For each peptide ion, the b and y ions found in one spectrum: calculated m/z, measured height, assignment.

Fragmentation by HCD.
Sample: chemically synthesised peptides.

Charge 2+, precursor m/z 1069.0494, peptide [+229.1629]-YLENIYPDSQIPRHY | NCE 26
m/z:319.140 | i:80 | label:y(2)
m/z:393.234 | i:280 | label:b(1)
m/z:506.318 | i:220 | label:b(2)
m/z:572.294 | i:400 | label:y(4)
m/z:635.360 | i:310 | label:b(3)
m/z:685.378 | i:70 | label:y(5)
m/z:749.403 | i:310 | label:b(4)
m/z:813.437 | i:20 | label:y(6)
m/z:862.487 | i:490 | label:b(5)
m/z:900.469 | i:999 | label:y(7)
m/z:909.983 | i:270 | label:b(13)(2+)
m/z:978.512 | i:440 | label:b(14)(2+)
m/z:1015.496 | i:30 | label:y(8)
m/z:1025.551 | i:549 | label:b(6)
m/z:1112.548 | i:470 | label:y(9)
m/z:1237.630 | i:420 | label:b(8)
m/z:1275.612 | i:220 | label:y(10)
m/z:1388.696 | i:30 | label:y(11)
m/z:1452.721 | i:30 | label:b(10)
m/z:1502.739 | i:60 | label:y(12)
m/z:1565.805 | i:50 | label:b(11)

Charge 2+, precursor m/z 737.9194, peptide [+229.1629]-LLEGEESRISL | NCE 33
m/z:132.102 | i:60 | label:y(1)
m/z:219.134 | i:160 | label:y(2)
m/z:332.218 | i:20 | label:y(3)
m/z:343.254 | i:999 | label:b(1)
m/z:456.338 | i:270 | label:b(2)
m/z:488.319 | i:20 | label:y(4)
m/z:572.314 | i:420 | label:b(8)(2+)
m/z:575.351 | i:509 | label:y(5)
m/z:585.381 | i:340 | label:b(3)
m/z:628.856 | i:100 | label:b(9)(2+)
m/z:642.402 | i:70 | label:b(4)
m/z:672.372 | i:759 | label:b(10)(2+)
m/z:704.394 | i:150 | label:y(6)
m/z:771.445 | i:250 | label:b(5)
m/z:890.458 | i:250 | label:y(8)
m/z:900.488 | i:330 | label:b(6)
m/z:987.520 | i:40 | label:b(7)
m/z:1019.500 | i:160 | label:y(9)
m/z:1132.584 | i:260 | label:y(10)

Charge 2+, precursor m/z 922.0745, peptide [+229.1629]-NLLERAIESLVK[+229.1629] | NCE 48
m/z:344.213 | i:999 | label:b(1)
m/z:376.276 | i:609 | label:y(1)
m/z:457.297 | i:849 | label:b(2)
m/z:475.344 | i:240 | label:y(2)
m/z:520.327 | i:20 | label:b(7)(2+)
m/z:570.381 | i:480 | label:b(3)
m/z:572.866 | i:50 | label:y(8)(2+)
m/z:584.848 | i:40 | label:b(8)(2+)
m/z:588.428 | i:70 | label:y(3)
m/z:628.364 | i:40 | label:b(9)(2+)
m/z:675.460 | i:120 | label:y(4)
m/z:699.424 | i:430 | label:b(4)
m/z:804.503 | i:70 | label:y(5)
m/z:855.525 | i:150 | label:b(5)
m/z:917.587 | i:40 | label:y(6)
m/z:926.562 | i:50 | label:b(6)
m/z:988.624 | i:70 | label:y(7)
m/z:1039.646 | i:20 | label:b(7)
m/z:1168.689 | i:110 | label:b(8)
m/z:1255.721 | i:40 | label:b(9)
m/z:1386.852 | i:20 | label:y(10)

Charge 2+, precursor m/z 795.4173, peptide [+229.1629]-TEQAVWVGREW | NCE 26
m/z:460.260 | i:500 | label:b(2)
m/z:547.262 | i:250 | label:y(4)
m/z:588.319 | i:250 | label:b(3)
m/z:628.851 | i:749 | label:b(9)(2+)
m/z:659.356 | i:500 | label:b(4)
m/z:693.372 | i:500 | label:b(10)(2+)
m/z:758.425 | i:999 | label:b(5)
m/z:832.410 | i:250 | label:y(6)
m/z:944.504 | i:500 | label:b(6)
m/z:1002.516 | i:250 | label:y(8)
m/z:1043.572 | i:500 | label:b(7)
m/z:1130.574 | i:500 | label:y(9)
m/z:1259.617 | i:250 | label:y(10)

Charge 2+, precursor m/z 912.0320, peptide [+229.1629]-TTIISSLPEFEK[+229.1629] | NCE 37
m/z:331.218 | i:330 | label:b(1)
m/z:376.276 | i:539 | label:y(1)
m/z:432.266 | i:619 | label:b(2)
m/z:505.318 | i:200 | label:y(2)
m/z:545.350 | i:729 | label:b(3)
m/z:652.387 | i:310 | label:y(3)
m/z:658.434 | i:440 | label:b(4)
m/z:745.466 | i:270 | label:b(5)
m/z:781.429 | i:50 | label:y(4)
m/z:832.498 | i:350 | label:b(6)
m/z:878.482 | i:999 | label:y(5)
m/z:945.582 | i:200 | label:b(7)
m/z:991.566 | i:110 | label:y(6)
m/z:1078.598 | i:120 | label:y(7)
m/z:1165.630 | i:250 | label:y(8)
m/z:1171.677 | i:40 | label:b(9)
m/z:1278.714 | i:140 | label:y(9)
m/z:1318.746 | i:10 | label:b(10)
m/z:1391.798 | i:40 | label:y(10)
m/z:1447.788 | i:20 | label:b(11)
m/z:1492.846 | i:40 | label:y(11)

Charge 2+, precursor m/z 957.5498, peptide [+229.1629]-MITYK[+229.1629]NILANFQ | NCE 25
m/z:147.076 | i:20 | label:y(1)
m/z:294.145 | i:60 | label:y(2)
m/z:361.211 | i:80 | label:b(1)
m/z:408.188 | i:40 | label:y(3)
m/z:474.295 | i:70 | label:b(2)
m/z:479.225 | i:40 | label:y(4)
m/z:575.342 | i:30 | label:b(3)
m/z:592.309 | i:30 | label:y(5)
m/z:605.357 | i:40 | label:b(6)(2+)
m/z:661.899 | i:170 | label:b(7)(2+)
m/z:718.441 | i:450 | label:b(8)(2+)
m/z:738.406 | i:30 | label:b(4)
m/z:753.960 | i:430 | label:b(9)(2+)
m/z:810.981 | i:629 | label:b(10)(2+)
m/z:819.436 | i:10 | label:y(7)
m/z:884.515 | i:999 | label:b(11)(2+)
m/z:1095.664 | i:30 | label:b(5)
m/z:1176.694 | i:30 | label:y(8)
m/z:1209.707 | i:20 | label:b(6)
m/z:1322.791 | i:60 | label:b(7)
m/z:1339.757 | i:20 | label:y(9)
m/z:1435.875 | i:60 | label:b(8)
m/z:1440.805 | i:50 | label:y(10)
m/z:1506.912 | i:40 | label:b(9)
m/z:1553.889 | i:30 | label:y(11)
m/z:1620.955 | i:20 | label:b(10)

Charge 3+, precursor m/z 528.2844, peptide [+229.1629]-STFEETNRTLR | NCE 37
m/z:175.119 | i:749 | label:y(1)
m/z:273.180 | i:30 | label:y(4)(2+)
m/z:288.203 | i:100 | label:y(2)
m/z:317.202 | i:110 | label:b(1)
m/z:330.201 | i:40 | label:y(5)(2+)
m/z:380.725 | i:460 | label:y(6)(2+)
m/z:389.251 | i:240 | label:y(3)
m/z:418.250 | i:679 | label:b(2)
m/z:445.246 | i:440 | label:y(7)(2+)
m/z:509.767 | i:50 | label:y(8)(2+)
m/z:545.352 | i:10 | label:y(4)
m/z:565.318 | i:809 | label:b(3)
m/z:583.302 | i:110 | label:y(9)(2+)
m/z:597.801 | i:220 | label:b(8)(2+)
m/z:633.826 | i:220 | label:y(10)(2+)
m/z:648.325 | i:240 | label:b(9)(2+)
m/z:694.361 | i:999 | label:b(4)
m/z:704.867 | i:350 | label:b(10)(2+)
m/z:760.442 | i:40 | label:y(6)
m/z:823.404 | i:440 | label:b(5)
m/z:889.485 | i:20 | label:y(7)
m/z:924.451 | i:70 | label:b(6)
m/z:1018.528 | i:20 | label:y(8)
m/z:1038.494 | i:50 | label:b(7)

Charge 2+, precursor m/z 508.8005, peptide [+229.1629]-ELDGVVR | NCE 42
m/z:175.119 | i:809 | label:y(1)
m/z:274.187 | i:50 | label:y(2)
m/z:359.213 | i:280 | label:b(1)
m/z:430.277 | i:999 | label:y(4)
m/z:472.297 | i:110 | label:b(2)
m/z:545.304 | i:60 | label:y(5)
m/z:587.324 | i:480 | label:b(3)
m/z:644.345 | i:689 | label:b(4)
m/z:658.388 | i:150 | label:y(6)
m/z:743.414 | i:340 | label:b(5)
m/z:842.482 | i:80 | label:b(6)

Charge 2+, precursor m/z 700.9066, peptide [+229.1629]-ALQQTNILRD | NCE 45
m/z:290.146 | i:160 | label:y(2)
m/z:301.207 | i:999 | label:b(1)
m/z:403.230 | i:160 | label:y(3)
m/z:414.291 | i:879 | label:b(2)
m/z:516.314 | i:110 | label:y(4)
m/z:542.350 | i:949 | label:b(3)
m/z:630.357 | i:90 | label:y(5)
m/z:670.409 | i:470 | label:b(4)
m/z:731.405 | i:90 | label:y(6)
m/z:771.456 | i:270 | label:b(5)
m/z:859.463 | i:80 | label:y(7)
m/z:885.499 | i:549 | label:b(6)
m/z:987.522 | i:90 | label:y(8)
m/z:998.583 | i:50 | label:b(7)
m/z:1100.606 | i:130 | label:y(9)